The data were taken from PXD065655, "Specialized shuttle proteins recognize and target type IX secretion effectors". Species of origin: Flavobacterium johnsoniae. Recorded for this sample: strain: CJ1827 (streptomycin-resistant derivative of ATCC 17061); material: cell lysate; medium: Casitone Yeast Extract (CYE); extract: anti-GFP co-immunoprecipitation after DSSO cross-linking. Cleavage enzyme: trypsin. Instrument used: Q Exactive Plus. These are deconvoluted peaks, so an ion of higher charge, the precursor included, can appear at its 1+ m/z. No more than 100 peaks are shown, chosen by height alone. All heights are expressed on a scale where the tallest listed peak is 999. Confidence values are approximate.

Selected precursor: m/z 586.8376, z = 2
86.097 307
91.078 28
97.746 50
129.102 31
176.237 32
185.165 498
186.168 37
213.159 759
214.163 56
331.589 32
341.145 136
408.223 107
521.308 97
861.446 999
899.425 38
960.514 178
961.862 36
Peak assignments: y4 = 408.223 | y5 +I = 521.308 | y8 +PDQ = 861.446 | y9 +V = 960.514 | b2 +VI = 213.159 | y1-H2O = 129.102 | a2 = 185.165 | int(PDQ) = 341.145 | imm L/I = 86.097 | a2 M+1 = 186.168 | b2 M+1 = 214.163
Candidate: VIVPDQIGFGK, probability 90%
Modified residues: none
Chemical formula: C55H89N13O15
Error: +0.5 ppm
Intensity explained: 94%
Cleavages seen: 4 of 10
Residues whose order the peaks leave open: V1-I2, P4-Q6, G8-K11